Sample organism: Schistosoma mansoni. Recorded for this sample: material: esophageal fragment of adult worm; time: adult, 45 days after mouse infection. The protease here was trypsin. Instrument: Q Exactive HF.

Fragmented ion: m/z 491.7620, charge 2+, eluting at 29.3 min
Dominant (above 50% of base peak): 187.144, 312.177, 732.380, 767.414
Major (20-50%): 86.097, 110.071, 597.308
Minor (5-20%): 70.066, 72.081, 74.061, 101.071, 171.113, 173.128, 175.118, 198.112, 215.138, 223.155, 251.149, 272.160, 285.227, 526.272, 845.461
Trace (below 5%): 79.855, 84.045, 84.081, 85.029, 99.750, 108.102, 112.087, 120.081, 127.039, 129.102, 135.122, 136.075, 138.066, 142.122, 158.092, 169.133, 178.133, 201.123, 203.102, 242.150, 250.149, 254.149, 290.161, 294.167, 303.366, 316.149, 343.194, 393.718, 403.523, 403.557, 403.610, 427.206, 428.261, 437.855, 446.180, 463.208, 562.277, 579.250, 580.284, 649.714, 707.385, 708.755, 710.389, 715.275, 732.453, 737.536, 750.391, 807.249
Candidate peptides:
1. HLGLVC[Carbamidomethyl]QR	highly likely, 90%
Chemical formula: C41H71N15O11S
Calculated mass: 981.5178 Da
Share of listed intensity explained: 30%
Backbone bonds with an ion: 5 of 7
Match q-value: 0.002
Source protein: Putative vacuolar protein sorting 26, vps26 (A0A3Q0KV65)
Protein positions: 12-19
Order not fixed by the main ion series: G3-L4, C6-Q7
Fragment ions:
175.118	y1+
463.208	y3+
562.277	y4+
732.380	y6+
845.461	y7+
251.149	b2+
158.092	y1-NH3+
446.180	y3-NH3+
290.161	b3-H2O+
223.155	a2+
72.081	immonium V
84.045	immonium Q-NH3
86.097	immonium L/I
101.071	immonium Q
110.071	immonium H
112.087	immonium R-NH3